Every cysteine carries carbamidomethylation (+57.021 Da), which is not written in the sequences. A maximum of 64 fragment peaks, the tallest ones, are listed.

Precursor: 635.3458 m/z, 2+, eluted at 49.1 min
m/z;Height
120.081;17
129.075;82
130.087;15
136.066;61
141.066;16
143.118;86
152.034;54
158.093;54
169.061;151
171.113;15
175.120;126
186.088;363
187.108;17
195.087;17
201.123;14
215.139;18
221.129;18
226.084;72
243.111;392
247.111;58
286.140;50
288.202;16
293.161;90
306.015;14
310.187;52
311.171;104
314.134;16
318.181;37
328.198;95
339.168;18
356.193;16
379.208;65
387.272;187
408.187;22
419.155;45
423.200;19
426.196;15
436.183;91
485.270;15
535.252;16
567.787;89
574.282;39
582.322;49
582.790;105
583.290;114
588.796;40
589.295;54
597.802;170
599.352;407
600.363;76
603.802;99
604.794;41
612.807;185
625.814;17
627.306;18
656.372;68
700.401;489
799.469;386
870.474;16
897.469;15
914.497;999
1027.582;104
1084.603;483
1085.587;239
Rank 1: GQGIDVTPDVLR
Certainty: secure, 99%
Modifications: none
Precursor mass error: +3.6 ppm
Intensity explained: 67%
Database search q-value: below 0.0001
From protein: Adenylosuccinate synthetase (purA, P0C115)
Position in protein: 87-98
Organism: Brucella abortus
Observed mass: 1268.677 Da
Residues the ladder does not order: G1-Q2, P8-D9
Annotated peaks: y8 = 914.497 | y6 = 700.401 | y10 = 1084.603 | y5 = 599.352 | b3 = 243.111 | y7 = 799.469 | b2 = 186.088 | y3 = 387.272 | b2-NH3 = 169.061 | y1 = 175.120 | y9 = 1027.582 | a4 = 328.198 | internal-GI-CO = 143.118 | b3-NH3 = 226.084 | a2 = 158.093 | internal-GID = 286.140 | y5-NH3 = 582.322 | b4-NH3 = 339.168 | internal-TPD = 314.134 | y2 = 288.202 | b4 = 356.193 | internal-GI = 171.113 | y4-NH3 = 485.270 | y8-NH3 = 897.469 | internal-VT = 201.123

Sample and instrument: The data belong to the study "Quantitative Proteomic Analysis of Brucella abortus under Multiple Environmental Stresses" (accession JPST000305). Sample: Brucella abortus. The sample: strain: 104-M; material: cells. The protease here was trypsin. Measured on Q Exactive.